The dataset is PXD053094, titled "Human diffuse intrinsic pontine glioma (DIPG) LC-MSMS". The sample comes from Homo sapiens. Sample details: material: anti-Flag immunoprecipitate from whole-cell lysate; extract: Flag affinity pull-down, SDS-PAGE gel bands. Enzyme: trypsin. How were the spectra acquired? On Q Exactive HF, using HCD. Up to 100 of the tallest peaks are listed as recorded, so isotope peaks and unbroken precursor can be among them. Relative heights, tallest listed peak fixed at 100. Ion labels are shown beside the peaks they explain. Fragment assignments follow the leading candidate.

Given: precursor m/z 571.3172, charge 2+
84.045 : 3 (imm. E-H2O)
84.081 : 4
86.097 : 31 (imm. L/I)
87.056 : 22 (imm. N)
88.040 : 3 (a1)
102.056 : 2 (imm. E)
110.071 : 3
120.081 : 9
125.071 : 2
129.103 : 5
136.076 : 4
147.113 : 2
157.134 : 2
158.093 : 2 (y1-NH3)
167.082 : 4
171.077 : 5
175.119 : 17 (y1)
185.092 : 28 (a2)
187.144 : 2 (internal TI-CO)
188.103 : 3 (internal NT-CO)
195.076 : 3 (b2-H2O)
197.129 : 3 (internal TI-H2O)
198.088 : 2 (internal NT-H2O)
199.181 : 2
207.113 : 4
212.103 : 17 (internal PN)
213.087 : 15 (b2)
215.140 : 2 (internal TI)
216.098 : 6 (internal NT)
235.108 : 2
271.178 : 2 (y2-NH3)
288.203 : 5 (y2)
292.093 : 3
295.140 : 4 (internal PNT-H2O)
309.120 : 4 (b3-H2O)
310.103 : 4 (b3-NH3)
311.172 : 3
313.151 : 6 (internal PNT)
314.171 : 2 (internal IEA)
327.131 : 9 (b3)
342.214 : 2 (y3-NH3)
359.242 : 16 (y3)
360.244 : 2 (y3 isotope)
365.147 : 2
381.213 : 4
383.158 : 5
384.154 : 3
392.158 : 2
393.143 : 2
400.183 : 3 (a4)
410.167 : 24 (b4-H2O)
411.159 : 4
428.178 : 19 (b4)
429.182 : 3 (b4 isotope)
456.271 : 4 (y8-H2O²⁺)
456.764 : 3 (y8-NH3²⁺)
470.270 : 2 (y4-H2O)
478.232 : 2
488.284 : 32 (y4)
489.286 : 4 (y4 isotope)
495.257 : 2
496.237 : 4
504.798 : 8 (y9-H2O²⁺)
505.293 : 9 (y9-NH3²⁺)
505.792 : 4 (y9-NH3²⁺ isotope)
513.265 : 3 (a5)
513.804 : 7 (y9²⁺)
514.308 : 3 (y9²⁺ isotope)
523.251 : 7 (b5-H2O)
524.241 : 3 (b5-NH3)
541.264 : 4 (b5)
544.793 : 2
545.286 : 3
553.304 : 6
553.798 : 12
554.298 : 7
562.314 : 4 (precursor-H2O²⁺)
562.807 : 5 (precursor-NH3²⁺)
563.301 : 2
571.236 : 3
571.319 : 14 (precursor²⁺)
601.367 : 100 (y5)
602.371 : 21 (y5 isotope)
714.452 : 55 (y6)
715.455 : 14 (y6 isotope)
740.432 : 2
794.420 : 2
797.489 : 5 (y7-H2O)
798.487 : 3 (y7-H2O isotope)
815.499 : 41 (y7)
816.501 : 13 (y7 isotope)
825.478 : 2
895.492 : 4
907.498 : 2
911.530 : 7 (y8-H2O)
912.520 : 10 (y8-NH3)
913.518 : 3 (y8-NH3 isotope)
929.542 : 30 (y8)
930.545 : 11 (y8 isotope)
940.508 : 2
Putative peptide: DPNTIIEALR
Confidence in the match: confident
Mods: none | Molecular formula: C49H84N14O17 | Precursor mass error: +5.2 ppm | Cleavages seen: 9 of 9 | Source protein: Importin-7 (IPO7, O95373) | Position in protein: 2-11 | Residues the ladder does not order: none